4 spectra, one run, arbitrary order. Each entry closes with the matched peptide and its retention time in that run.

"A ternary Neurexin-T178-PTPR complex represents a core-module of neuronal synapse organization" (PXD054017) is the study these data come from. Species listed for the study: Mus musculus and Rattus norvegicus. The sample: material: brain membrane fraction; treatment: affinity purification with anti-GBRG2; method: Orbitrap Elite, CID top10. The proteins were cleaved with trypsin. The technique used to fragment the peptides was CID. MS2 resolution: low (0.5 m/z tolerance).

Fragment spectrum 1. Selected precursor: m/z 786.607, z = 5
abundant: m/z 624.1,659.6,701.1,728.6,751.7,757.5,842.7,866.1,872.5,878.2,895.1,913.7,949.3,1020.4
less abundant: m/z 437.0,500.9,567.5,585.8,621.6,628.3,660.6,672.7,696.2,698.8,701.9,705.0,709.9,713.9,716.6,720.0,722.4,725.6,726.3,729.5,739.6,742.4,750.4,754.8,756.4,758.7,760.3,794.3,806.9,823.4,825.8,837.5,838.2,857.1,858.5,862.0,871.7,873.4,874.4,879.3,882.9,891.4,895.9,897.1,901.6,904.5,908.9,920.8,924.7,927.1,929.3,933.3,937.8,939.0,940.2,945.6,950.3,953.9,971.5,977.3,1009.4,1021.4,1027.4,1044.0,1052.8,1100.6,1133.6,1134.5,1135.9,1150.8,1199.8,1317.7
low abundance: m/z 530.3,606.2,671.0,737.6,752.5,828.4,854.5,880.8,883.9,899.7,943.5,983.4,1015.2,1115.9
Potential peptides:
1) [Gln->pyro-Glu]-QVHDEEVAELLATLQASSQAAAEVDVAVAKPDLTSALR (firm)
Marked peaks: b10++ (567.5), b11++ (624.1), b12++ (659.6), y14++ (728.6), y16++ (842.7), b16++ (866.1), y8+ (872.5), y8+ M+1 (873.4), y17++ (878.2), b8+ (891.4), y18++ (913.7), y19++ (949.3), b9+ (1020.4), b9+ M+1 (1021.4), b20++ (1052.8), b10+ (1133.6), y23++ (1135.9), y24++ (1199.8), b12+ (1317.7)
tR = 82.8 min

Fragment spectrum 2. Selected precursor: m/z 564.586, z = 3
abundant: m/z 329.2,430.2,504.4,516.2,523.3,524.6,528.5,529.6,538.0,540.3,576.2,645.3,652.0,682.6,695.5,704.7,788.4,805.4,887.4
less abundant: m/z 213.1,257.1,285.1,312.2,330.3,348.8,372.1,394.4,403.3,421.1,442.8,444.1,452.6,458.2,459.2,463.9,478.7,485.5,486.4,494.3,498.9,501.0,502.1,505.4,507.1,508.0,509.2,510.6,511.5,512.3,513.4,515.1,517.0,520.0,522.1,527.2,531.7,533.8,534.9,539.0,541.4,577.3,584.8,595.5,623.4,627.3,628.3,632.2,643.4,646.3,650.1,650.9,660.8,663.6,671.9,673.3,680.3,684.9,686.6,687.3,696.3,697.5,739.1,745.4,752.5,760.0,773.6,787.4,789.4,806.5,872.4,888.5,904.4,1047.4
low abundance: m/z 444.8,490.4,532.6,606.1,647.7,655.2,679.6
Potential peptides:
1) AGGVSGM[Oxidation]PDVC[Carbamidomethyl]SQTGPR (firm)
Marked peaks: b4+ (285.1), y3-NH3+ (312.2), y3+ (329.2), b5+ (372.1), y4+ (430.2), b11++ (524.6), b7+ (576.2), b7+ M+1 (577.3), y6-H2O+ (627.3), y11++ or b13++ (632.2), y6+ (645.3), y6+ M+1 (646.3), y12++ (660.8), b8+ (673.3), b14++ (682.6), y13++ (704.7), y7-H2O+ (787.4), b9+ (788.4), b9+ M+1 (789.4), y7+ (805.4), y7+ M+1 (806.5), b10+ (887.4), b10+ M+1 (888.5), y8+ (904.4), b11+ (1047.4)
tR = 29.8 min

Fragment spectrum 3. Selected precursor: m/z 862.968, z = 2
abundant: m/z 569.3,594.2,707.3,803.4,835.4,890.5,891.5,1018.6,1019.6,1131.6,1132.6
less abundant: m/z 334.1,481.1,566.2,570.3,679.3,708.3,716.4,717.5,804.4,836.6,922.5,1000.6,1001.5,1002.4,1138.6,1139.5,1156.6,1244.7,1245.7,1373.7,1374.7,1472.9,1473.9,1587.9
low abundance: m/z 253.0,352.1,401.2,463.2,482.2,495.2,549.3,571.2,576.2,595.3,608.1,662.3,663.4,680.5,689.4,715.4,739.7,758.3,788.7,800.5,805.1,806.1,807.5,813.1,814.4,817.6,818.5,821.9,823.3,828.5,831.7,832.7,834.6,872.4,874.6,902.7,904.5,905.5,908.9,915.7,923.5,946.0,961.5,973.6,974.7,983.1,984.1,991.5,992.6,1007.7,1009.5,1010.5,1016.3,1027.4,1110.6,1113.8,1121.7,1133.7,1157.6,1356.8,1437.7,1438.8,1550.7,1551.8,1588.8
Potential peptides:
1) HDVELLQSSFPAILR (firm)
Marked peaks: b2+ (253.0), b3-H2O+ (334.1), b3+ (352.1), y3+ (401.2), b4-H2O+ (463.2), b4+ (481.1), b4+ M+1 (482.2), a5+ (566.2), y5+ (569.3), y5+ M+1 (570.3), b5-H2O+ (576.2), b5+ (594.2), b5+ M+1 (595.3), a6+ (679.3), b6-H2O+ (689.4), b6+ (707.3), b6+ M+1 (708.3), y6+ (716.4), y6+ M+1 (717.5), y7+ (803.4), y7+ M+1 (804.4), b7+ (835.4), b7+ M+1 (836.6), y8-H2O+ (872.4), y8+ (890.5), y8+ M+1 (891.5), b8-H2O+ (904.5), b8+ (922.5), b8+ M+1 (923.5), b9-H2O+ (991.5), y9-NH3+ (1001.5), y9-NH3+ M+1 (1002.4), b9+ (1009.5), b9+ M+1 (1010.5), y9+ (1018.6), y9+ M+1 (1019.6), y10+ (1131.6), y10+ M+1 (1132.6), b10-H2O+ (1138.6), b10+ (1156.6), b10+ M+1 (1157.6), y11+ (1244.7), y11+ M+1 (1245.7), y12-NH3+ (1356.8), y12+ (1373.7), y12+ M+1 (1374.7), b13+ (1437.7), b13+ M+1 (1438.8), y13+ (1472.9), y13+ M+1 (1473.9), b14+ (1550.7), b14+ M+1 (1551.8), y14+ (1587.9), y14+ M+1 (1588.8)
tR = 67.6 min

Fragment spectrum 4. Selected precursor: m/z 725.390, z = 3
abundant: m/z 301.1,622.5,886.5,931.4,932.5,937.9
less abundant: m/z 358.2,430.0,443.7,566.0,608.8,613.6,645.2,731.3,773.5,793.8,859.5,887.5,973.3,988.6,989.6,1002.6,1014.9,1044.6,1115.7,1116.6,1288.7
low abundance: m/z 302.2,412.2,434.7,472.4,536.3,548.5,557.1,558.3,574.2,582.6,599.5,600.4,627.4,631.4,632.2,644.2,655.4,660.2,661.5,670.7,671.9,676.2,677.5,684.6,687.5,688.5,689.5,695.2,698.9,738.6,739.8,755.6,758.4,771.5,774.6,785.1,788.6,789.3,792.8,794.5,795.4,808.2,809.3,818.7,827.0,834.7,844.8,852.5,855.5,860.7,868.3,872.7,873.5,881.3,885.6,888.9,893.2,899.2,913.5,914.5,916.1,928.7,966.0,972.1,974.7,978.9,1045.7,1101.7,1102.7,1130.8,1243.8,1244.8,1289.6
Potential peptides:
1) LKAPFSELPFLPLYQEPGQ (firm)
Marked peaks: y3+ (301.1), y4-H2O+ (412.2), b8++ (443.7), b10++ (566.0), b11++ (622.5), b6-NH3+ (627.4), b7+ (773.5), b7+ M+1 (774.6), b15++ (873.5), b8+ (886.5), b8+ M+1 (887.5), y8+ (931.4), y8+ M+1 (932.5), b16++ (937.9), b18++ (1014.9), y9+ (1044.6), y9+ M+1 (1045.7), b11+ (1243.8), b11+ M+1 (1244.8), y11+ (1288.7), y11+ M+1 (1289.6)
tR = 78.8 min